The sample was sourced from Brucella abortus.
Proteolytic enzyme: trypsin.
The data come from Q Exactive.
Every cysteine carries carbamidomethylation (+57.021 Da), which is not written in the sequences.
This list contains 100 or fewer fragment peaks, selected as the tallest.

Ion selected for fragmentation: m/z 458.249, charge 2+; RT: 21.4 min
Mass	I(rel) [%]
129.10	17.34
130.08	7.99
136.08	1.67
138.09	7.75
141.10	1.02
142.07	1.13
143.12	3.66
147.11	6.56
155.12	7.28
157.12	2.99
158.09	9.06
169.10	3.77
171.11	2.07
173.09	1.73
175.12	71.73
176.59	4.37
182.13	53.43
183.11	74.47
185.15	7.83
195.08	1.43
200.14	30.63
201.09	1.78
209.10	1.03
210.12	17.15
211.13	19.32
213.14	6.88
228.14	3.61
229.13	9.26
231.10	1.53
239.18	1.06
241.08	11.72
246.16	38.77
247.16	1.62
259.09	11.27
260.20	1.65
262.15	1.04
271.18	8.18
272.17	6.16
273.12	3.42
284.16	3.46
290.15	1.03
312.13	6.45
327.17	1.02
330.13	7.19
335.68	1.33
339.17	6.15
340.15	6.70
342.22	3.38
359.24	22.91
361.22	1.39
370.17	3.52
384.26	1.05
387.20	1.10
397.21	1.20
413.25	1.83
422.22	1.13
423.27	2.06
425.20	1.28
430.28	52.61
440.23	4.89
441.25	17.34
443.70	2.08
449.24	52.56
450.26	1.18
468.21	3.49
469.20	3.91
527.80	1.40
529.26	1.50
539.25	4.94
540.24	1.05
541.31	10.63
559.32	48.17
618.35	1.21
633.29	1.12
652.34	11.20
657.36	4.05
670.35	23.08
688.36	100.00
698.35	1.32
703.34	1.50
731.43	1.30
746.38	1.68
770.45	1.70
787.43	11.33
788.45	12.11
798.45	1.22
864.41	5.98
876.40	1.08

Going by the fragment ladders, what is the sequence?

Given a precursor m/z of 458.249 and a charge of 2+, the neutral mass equals 914.483 Da.

Take water plus a proton (19.018) as the start and read the y series from the C-terminus:
y1 175.12: +156.10 = R
y3 359.24: +184.12 = a gap that fits A + L/I (order open)
y4 430.28: +71.04 = A
y5 559.32: +129.04 = E
y6 688.36: +129.04 = E
y7 787.43: +99.07 = V
Step from the last y ion to MH+: 128.06 = Q

These steps get as far as QVEEA{184.12}R, leaving the gaps open.

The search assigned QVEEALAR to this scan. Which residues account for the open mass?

LA accounts for the 184.12 gap (calc. 184.121).
Whole peptide: calculated 914.482 Da, measured 914.483.

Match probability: 0.99
Annotated peaks: 688.36 -> y6, 175.12 -> y1, 430.28 -> y4, 449.24 -> precursor-H2O 2+, 559.32 -> y5, 200.14 -> a2, 359.24 -> y3, 210.12 -> b2-H2O, 241.08 -> internal-EE-H2O, 787.43 -> y7, 259.09 -> internal-EE, 541.31 -> y5-H2O, 229.13 -> y2-NH3, 158.09 -> y1-NH3, 330.13 -> internal-EEA, 340.15 -> b3-NH3, 339.17 -> b3-H2O, 539.25 -> b5-H2O, 469.20 -> b4-NH3, 228.14 -> b2, 468.21 -> b4-H2O, 342.22 -> y3-NH3, 413.25 -> y4-NH3, 201.09 -> internal-EA, 173.09 -> internal-EA-CO, 231.10 -> internal-EE-CO, 335.68 -> y6-H2O 2+
Likely co-fragmented peptide: KGLADTALK [z=2] - 147.11 -> y1, 260.20 -> y2, 618.35 -> y6, 657.36 -> b7, 731.43 -> y7, 770.45 -> b8